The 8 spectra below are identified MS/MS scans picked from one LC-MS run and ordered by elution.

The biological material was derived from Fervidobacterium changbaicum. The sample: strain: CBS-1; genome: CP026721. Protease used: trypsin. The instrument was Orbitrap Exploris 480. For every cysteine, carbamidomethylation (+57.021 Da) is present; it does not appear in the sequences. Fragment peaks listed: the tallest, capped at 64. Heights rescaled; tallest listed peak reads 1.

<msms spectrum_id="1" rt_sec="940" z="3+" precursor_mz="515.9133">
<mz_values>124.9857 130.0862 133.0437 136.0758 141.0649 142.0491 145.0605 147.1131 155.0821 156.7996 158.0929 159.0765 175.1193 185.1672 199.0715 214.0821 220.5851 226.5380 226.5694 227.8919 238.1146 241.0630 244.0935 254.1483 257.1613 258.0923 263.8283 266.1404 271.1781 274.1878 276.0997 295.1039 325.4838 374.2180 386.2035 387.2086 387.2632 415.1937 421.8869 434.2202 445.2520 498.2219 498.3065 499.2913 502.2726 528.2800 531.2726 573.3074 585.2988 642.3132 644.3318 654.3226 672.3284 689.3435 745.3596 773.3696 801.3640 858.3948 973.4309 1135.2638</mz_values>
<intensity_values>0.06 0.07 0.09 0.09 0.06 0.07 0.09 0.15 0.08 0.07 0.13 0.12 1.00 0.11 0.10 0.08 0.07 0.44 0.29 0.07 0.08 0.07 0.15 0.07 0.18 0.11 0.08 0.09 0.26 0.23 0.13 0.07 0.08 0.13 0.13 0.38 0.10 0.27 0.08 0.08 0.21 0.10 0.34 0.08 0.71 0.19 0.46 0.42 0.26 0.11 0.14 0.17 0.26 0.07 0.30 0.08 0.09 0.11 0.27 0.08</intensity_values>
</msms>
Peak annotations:
175.1193,y1
374.2180,y3
445.2520,y4
502.2726,y5
573.3074,y6
745.3596,y8
415.1937,b3
528.2800,b4
585.2988,b5
672.3284,b6
858.3948,b8
973.4309,b9
158.0929,y1-NH3
654.3226,b6-H2O
644.3318,a6
773.3696,prec^2
145.0605,int. GS
244.0935,int. GDA
What it could be:
1. REEIGSEGDAGAQAR - confident, 99%
Matched intensity: 47%; Protein match: M18 family aminopeptidase (CBS1_02125, A0ABX5QQN0); Neutral mass: 1544.718 Da

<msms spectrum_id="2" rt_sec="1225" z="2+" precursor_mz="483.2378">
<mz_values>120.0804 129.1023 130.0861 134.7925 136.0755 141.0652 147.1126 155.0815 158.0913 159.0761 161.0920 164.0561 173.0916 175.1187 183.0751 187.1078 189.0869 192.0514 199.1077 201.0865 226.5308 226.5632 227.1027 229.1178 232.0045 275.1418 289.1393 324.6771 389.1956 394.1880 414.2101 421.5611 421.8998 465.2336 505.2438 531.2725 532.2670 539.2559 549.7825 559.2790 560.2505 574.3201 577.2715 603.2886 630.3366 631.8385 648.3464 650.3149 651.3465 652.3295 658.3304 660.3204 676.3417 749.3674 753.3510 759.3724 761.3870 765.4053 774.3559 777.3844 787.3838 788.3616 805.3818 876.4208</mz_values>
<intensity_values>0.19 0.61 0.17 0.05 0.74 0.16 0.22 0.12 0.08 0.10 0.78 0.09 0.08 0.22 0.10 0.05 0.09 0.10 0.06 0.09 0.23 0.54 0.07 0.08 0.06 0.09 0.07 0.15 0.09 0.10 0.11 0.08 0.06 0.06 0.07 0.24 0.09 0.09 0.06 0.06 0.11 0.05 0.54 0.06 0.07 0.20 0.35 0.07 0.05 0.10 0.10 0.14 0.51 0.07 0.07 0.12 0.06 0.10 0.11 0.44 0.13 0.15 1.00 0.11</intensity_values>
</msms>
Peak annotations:
161.0920,y2
414.2101,b3
577.2715,b4
289.1393,b4^2
676.3417,b5
805.3818,b6
876.4208,b7
560.2505,b4-NH3
658.3304,b5-H2O
788.3616,b6-NH3
394.1880,b6-H2O^2
648.3464,a5
777.3844,a6
173.0916,int. EA-CO
183.0751,int. EA-H2O
201.0865,int. EA
229.1178,int. VE
136.0755,imm. Y
What it could be:
1. QREYVEAA - fairly confident, 95%
Matched intensity: 48%; Protein match: ABC transporter permease (CBS1_06685, A0ABX5QSN2); Neutral mass: 964.461 Da

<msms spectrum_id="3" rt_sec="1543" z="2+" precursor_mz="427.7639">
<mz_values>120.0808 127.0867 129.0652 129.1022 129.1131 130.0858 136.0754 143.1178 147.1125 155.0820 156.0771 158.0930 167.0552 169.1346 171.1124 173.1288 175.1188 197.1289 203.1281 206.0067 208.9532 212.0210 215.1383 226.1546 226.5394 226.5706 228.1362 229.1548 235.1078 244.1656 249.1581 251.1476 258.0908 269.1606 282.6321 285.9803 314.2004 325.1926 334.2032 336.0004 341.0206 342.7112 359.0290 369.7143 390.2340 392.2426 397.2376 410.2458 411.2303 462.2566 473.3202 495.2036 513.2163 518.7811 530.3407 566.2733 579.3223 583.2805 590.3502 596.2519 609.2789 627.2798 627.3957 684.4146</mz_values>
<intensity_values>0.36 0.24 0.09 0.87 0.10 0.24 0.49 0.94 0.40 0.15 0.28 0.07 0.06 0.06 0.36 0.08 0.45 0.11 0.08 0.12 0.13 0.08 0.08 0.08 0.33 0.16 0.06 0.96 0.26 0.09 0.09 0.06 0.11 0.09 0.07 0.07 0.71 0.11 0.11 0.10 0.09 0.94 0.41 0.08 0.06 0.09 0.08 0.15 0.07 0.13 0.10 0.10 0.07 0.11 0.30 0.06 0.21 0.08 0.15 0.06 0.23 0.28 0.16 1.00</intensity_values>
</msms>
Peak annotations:
175.1188,y1
473.3202,y4
530.3407,y5
627.3957,y6
314.2004,y6^2
684.4146,y7
342.7112,y7^2
392.2426,y8^2
171.1124,b2
228.1362,b3
158.0930,y1-NH3
143.1178,a2
129.1131,imm. R
What it could be:
1. AVGPGGLKR - confident, 99%
Matched intensity: 37%; Protein match: DNA-directed RNA polymerase subunit beta (rpoB, A0ABX5QTE0); Neutral mass: 853.513 Da

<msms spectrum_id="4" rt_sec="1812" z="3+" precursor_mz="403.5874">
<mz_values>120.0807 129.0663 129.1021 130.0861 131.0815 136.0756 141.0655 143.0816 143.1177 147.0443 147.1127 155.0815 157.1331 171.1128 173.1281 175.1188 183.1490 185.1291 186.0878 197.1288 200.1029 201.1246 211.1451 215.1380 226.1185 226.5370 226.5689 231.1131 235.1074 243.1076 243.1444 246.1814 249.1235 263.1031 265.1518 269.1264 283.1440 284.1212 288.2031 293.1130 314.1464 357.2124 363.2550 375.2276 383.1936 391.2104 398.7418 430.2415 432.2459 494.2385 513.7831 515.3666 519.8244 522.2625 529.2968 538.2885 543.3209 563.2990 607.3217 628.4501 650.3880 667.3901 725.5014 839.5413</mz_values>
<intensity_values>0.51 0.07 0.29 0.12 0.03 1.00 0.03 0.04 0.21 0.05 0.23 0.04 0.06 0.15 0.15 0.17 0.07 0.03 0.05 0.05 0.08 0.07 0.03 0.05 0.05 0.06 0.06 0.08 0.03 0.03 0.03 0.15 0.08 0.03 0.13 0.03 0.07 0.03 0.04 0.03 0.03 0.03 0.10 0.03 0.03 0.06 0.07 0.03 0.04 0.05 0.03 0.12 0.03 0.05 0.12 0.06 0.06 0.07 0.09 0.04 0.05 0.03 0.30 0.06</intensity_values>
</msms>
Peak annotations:
175.1188,y1
515.3666,y4
628.4501,y5
725.5014,y6
363.2550,y6^2
839.5413,y7
519.8244,y10^2
171.1128,b2
563.2990,b7-H2O
143.1177,a2
200.1029,int. AAG
243.1076,int. GAN
314.1464,int. AGAN
What it could be:
1. VAAGANPILVKR - confident, 99%
Matched intensity: 23%; Protein match: Chaperonin GroEL (groL, A0ABX5QTC8); Neutral mass: 1207.740 Da

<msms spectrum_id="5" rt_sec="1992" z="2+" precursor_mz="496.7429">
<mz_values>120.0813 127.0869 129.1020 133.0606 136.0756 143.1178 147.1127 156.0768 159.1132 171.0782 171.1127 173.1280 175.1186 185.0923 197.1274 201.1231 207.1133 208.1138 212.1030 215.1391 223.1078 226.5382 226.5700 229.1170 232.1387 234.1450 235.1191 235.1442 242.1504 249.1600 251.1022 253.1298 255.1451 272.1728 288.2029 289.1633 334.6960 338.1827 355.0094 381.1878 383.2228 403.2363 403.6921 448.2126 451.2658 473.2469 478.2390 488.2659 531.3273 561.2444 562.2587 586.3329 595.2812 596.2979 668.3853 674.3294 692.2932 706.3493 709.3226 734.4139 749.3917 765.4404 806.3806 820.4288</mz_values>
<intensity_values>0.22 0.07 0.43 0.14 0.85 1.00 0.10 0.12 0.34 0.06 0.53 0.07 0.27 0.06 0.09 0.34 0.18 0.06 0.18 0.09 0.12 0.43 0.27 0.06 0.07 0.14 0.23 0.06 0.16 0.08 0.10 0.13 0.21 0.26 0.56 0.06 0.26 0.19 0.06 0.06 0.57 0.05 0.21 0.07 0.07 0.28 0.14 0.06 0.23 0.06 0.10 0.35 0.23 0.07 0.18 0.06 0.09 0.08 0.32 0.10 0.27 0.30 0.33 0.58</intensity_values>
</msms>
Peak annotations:
175.1186,y1
232.1387,y2
448.2126,y4
595.2812,y5
709.3226,y6
806.3806,y7
403.6921,y7^2
692.2932,y6-NH3
159.1132,a2
120.0813,imm. F
What it could be:
1. SVPNFSEGR - fairly confident, 95%
Matched intensity: 16%; Protein match: glutamate formimidoyltransferase (ftcD, A0ABX5QQN5); Neutral mass: 991.471 Da

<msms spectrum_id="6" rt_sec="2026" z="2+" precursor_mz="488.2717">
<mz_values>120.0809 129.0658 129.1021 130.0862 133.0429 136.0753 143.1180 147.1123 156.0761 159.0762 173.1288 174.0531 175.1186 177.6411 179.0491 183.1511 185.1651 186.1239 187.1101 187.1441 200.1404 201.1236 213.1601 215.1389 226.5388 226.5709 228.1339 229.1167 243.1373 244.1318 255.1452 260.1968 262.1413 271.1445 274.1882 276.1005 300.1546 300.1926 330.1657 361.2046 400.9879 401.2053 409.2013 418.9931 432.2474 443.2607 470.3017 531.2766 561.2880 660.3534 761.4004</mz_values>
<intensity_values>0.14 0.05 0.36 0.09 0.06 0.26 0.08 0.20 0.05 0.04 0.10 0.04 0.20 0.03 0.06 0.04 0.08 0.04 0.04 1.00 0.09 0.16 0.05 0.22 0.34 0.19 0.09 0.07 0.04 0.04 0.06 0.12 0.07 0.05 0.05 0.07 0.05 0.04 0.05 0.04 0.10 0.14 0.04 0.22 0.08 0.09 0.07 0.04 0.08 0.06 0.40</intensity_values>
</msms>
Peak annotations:
147.1123,y1
262.1413,y2
361.2046,y3
432.2474,y4
561.2880,y5
660.3534,y6
761.4004,y7
215.1389,b2
129.1021,y1-H2O
130.0862,y1-NH3
244.1318,y2-H2O
187.1441,a2
300.1546,int. VEA
330.1657,int. TVE
401.2053,int. TVEA
What it could be:
1. TITVEAVDK - confident, 99%
Matched intensity: 47%; Protein match: Ig-like domain (Group 3) (CBS1_04245, A0ABX5QRR5); Neutral mass: 974.529 Da

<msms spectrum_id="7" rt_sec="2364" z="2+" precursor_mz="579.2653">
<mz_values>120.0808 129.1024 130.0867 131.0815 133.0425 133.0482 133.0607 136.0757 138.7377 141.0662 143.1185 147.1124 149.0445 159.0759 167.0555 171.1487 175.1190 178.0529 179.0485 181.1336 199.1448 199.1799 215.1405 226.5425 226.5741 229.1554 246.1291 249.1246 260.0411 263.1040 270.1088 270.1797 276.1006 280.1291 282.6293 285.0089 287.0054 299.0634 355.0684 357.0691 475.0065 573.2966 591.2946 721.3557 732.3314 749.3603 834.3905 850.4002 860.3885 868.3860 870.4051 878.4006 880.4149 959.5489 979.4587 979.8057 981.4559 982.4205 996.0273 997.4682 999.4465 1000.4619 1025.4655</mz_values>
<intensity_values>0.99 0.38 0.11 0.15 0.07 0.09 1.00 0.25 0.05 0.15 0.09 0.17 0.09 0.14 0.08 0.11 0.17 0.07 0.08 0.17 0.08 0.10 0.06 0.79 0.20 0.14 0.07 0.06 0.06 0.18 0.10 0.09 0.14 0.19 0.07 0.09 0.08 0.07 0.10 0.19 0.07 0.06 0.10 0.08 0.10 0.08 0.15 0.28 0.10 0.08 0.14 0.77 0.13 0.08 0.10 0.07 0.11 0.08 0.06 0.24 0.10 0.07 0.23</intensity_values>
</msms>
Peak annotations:
133.0607,y1
280.1291,y2
870.4051,y7
999.4465,y8
159.0759,b2
591.2946,b5
749.3603,b7
878.4006,b8
1025.4655,b9
263.1040,y2-NH3
981.4559,y8-H2O
982.4205,y8-NH3
141.0662,b2-H2O
270.1088,b3-H2O
732.3314,b7-NH3
860.3885,b8-H2O
131.0815,a2
850.4002,a8
997.4682,a9
120.0808,imm. F
What it could be:
1. GTEFRGTEFN - confident, 99%
Matched intensity: 49%; Protein match: Peptide ABC transporter substrate-binding protein (CBS1_06675, A0ABX5QSF3); Neutral mass: 1156.516 Da

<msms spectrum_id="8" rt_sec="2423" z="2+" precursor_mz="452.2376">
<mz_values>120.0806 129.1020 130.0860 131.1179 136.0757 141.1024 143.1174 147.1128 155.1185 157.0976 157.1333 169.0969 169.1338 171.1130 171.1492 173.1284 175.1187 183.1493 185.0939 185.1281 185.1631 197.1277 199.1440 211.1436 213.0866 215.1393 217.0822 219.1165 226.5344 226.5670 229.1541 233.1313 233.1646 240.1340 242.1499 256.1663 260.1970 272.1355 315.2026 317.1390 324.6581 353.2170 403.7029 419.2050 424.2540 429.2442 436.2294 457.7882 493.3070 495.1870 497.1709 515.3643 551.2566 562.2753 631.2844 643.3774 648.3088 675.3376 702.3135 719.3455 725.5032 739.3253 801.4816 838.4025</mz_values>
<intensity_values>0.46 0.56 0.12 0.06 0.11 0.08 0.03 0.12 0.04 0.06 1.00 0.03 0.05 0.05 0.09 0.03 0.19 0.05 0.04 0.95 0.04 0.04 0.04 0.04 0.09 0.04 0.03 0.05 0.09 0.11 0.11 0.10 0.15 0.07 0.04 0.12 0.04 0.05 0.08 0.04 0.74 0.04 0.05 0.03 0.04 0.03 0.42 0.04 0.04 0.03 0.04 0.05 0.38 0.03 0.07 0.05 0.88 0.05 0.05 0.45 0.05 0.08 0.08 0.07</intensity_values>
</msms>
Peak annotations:
175.1187,y1
436.2294,y3
551.2566,y4
648.3088,y5
324.6581,y5^2
719.3455,y6
185.1281,b2
256.1663,b3
353.2170,b4
272.1355,y2-NH3
419.2050,y3-NH3
631.2844,y5-NH3
702.3135,y6-NH3
157.1333,a2
141.1024,int. AP-CO
169.0969,int. AP
213.0866,int. PD
120.0806,imm. F
What it could be:
1. ALAPDFNR - confident, 98%
Matched intensity: 65%; Protein match: ABC transporter substrate-binding protein (CBS1_05495, A0ABX5QRX1); Neutral mass: 902.461 Da